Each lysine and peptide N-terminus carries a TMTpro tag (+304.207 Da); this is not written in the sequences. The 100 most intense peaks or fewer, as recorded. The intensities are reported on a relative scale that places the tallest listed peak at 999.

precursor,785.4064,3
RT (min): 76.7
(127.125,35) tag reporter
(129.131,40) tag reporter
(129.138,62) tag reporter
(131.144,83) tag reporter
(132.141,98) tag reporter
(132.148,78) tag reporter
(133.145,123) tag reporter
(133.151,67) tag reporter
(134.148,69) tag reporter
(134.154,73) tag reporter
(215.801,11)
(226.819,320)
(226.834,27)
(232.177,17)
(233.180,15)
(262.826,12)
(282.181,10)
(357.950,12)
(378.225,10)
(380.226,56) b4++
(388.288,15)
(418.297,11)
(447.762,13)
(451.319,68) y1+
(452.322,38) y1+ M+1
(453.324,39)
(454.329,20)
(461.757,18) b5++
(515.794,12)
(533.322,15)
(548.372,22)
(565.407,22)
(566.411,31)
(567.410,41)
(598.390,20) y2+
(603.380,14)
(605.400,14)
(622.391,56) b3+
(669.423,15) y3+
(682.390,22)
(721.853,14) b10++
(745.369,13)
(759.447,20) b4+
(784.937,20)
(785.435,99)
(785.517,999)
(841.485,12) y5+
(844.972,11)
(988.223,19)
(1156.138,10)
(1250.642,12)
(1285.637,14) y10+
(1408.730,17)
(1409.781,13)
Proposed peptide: VFAHYFGNSDAGDAFK, very high
Modified residues: only the fixed ones
Matched intensity: 35%
Cleavages seen: 9 of 15
Protein match: Probable lipid II flippase MurJ (mviN, Q6MKS3)
Protein positions: 25-40
Organism: Bdellovibrio bacteriovorus
Order taken from the database: V1-A3, G7-D10, G12-D13

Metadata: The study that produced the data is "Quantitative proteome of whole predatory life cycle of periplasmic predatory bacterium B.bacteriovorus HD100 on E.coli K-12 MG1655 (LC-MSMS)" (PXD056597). Source organism: Bdellovibrio bacteriovorus HD100. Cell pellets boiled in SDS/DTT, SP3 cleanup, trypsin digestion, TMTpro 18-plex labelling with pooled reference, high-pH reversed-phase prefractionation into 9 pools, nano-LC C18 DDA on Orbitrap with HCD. Experimental condition: strain: HD100 and K-12 MG1655; material: cell pellet; genotype: wild type; medium: Ca/HEPES buffer. The protease used was trypsin. Data acquired on Orbitrap Fusion Lumos.